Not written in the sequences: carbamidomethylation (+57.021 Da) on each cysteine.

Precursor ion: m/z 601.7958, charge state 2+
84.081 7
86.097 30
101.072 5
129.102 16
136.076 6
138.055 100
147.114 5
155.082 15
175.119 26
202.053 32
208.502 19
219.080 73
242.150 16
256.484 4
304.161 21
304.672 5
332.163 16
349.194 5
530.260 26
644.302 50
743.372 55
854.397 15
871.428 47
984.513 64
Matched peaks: 175.12 = y1 +R | 304.16 = y2 +E | 530.26 = y4 +PE | 644.30 = y5 +N | 743.37 = y6 +V | 871.43 = y7 +Q | 984.51 = y8 +L | 219.08 = b2 +AM(+15.99) | 332.16 = b3 +L | 854.40 = y7-NH3 | 155.08 = b2-CH4SO | 242.15 = int. LQ | 86.10 = imm L/I | 101.07 = imm Q
Proposed sequence: AM(+15.99)LQVNPEER, 99%
Molecular formula: C49H83N15O18S | Calculated mass: 1201.5761 Da | Error: +0.8 ppm | Intensity explained: 70% | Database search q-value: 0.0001 | Protein's organism: Homo sapiens

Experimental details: The sample derives from Homo sapiens. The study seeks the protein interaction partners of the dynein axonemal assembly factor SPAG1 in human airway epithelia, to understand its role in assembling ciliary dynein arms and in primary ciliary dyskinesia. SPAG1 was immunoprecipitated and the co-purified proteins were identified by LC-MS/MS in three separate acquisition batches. Digest: trypsin. Instrument: Q Exactive HF, HCD.